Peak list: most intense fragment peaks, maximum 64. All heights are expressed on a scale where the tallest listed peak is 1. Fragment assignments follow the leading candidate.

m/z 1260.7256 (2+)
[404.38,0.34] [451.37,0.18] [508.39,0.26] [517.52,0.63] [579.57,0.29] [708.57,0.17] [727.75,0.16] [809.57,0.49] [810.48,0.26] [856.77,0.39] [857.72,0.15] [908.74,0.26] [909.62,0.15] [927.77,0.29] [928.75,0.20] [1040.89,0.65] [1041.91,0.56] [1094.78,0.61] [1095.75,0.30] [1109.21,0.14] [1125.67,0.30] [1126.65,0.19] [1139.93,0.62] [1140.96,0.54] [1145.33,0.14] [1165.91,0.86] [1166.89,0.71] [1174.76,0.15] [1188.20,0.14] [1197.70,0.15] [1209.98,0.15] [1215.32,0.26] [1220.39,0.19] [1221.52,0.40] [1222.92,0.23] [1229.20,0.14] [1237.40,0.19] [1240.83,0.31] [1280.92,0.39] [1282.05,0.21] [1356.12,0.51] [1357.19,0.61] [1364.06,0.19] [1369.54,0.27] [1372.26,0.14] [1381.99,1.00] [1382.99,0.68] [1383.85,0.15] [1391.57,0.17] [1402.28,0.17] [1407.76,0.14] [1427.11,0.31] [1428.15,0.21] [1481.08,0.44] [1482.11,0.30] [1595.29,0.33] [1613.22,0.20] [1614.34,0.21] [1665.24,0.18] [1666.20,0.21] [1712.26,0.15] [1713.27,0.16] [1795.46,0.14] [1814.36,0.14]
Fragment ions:
- 404.38: b1
- 451.37: y1
- 508.39: y2
- 517.52: b2
- 579.57: y3
- 708.57: y4
- 727.75: b4
- 809.57: y5
- 810.48: y5 13C
- 856.77: b5
- 857.72: b5 13C
- 908.74: y6
- 909.62: y6 13C
- 927.77: b6
- 928.75: b6 13C
- 1040.89: b7
- 1094.78: y8
- 1095.75: y8 13C
- 1139.93: b8
- 1140.96: b8 13C
- 1165.91: y9
- 1166.89: y9 13C
- 1222.92: b9-H2O
- 1240.83: b9
- 1280.92: y10
- 1282.05: y10 13C
- 1356.12: b10
- 1381.99: y11
- 1382.99: y11 13C
- 1427.11: b11
- 1428.15: b11 13C
- 1481.08: y12
- 1482.11: y12 13C
- 1613.22: b13
- 1614.34: b13 13C
- 1665.24: y14
- 1666.20: y14 13C
- 1712.26: b14
- 1713.27: b14 13C
Peptide: (tmtpro)-VLPLEALVTDAGEVTEAGK(tmtpro) (0.99)
Calculated mass: 2519.4344 Da; Precursor mass error: +0.9 ppm; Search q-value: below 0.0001; Protein: Stalled ribosome sensor GCN1 (GCN1, Q92616); Organism: Homo sapiens; Precursor neutral mass: 2519.437 Da; Order not shown by the fragments: P3-L4, G12-E13

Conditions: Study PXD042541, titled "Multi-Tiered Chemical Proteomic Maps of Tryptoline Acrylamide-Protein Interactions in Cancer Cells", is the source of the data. The sample under study is from Homo sapiens. The enzyme used for digestion was trypsin. Fragment ions were generated by CID. Fragment m/z values are accurate only to about 0.5.